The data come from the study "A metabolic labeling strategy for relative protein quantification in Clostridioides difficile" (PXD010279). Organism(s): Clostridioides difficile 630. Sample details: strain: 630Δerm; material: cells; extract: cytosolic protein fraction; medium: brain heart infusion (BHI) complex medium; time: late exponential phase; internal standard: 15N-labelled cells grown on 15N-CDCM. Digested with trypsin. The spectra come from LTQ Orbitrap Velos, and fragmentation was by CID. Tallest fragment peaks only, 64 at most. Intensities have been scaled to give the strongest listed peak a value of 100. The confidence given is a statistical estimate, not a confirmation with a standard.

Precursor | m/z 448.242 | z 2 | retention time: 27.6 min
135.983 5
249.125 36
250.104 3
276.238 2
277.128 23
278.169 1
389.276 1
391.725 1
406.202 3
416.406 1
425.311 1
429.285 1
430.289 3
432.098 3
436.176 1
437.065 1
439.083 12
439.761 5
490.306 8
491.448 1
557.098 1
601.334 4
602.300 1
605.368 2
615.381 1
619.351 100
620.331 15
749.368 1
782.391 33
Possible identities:
#1 IYETIEK	0.99
Elemental formula: C41H66N8O14
Matched intensity: 61%
Cleavages seen: 5 of 6
Protein's organism: Clostridioides difficile
Neutral mass: 894.469 Da
Order not fixed by the main ion series: T4-I5
Fragment assignments:
406.202	b3
490.306	y4
601.334	y5-H2O
602.300	b5-H2O
619.351	y5
620.331	b5
749.368	b6
782.391	y6